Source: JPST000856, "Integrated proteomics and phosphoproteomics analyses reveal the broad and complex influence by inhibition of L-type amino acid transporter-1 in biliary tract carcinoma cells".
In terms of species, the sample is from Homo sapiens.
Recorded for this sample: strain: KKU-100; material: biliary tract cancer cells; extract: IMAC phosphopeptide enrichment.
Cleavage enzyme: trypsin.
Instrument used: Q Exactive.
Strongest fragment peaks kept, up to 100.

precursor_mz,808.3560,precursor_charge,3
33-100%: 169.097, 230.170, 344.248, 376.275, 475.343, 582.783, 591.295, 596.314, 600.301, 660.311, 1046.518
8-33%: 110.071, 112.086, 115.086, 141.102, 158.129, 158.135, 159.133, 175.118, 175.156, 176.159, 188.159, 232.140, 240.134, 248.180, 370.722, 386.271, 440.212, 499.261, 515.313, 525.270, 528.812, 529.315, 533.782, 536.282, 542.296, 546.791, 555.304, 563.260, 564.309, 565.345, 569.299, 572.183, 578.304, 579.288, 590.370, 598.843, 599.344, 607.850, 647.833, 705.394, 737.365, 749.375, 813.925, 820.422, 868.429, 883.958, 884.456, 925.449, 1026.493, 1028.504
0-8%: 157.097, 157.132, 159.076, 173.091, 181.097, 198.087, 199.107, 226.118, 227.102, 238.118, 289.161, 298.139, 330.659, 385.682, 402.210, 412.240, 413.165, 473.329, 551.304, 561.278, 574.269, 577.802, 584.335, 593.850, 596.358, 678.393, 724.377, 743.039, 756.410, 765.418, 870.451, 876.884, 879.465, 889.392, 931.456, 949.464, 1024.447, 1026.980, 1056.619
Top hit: [+229.1629]-RES[+79.9663]RQES[+79.9663]DPEDDDVK[+229.1629]
Confidence in the match: 0.99
Other possibilities: none in contention
PTMs: a TMT 6/10/11-plex tag on the N-terminus, phosphorylation on S3, phosphorylation on S7 and a TMT 6/10/11-plex tag on K15; Explained intensity: 29%; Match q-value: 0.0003; Protein match: Pinin (PNN, Q9H307); Protein positions: 94-108
Fragment ions: {"376.275": "y1 +K[+229.1629]", "475.343": "y2 +V", "590.370": "y3 +D", "705.394": "y4 +D", "820.422": "y5 +D", "949.464": "y6 +E", "1046.518": "y7 +P", "386.271": "b1 +[+229.1629]-R", "515.313": "b2 +E", "931.456": "y6-H2O", "1028.504": "y7-H2O", "584.335": "b3-H3PO4", "370.722": "b4-H3PO4 2+", "572.183": "int(PEDDD)", "112.086": "Imm-R-NH3", "230.170": "intact tag"}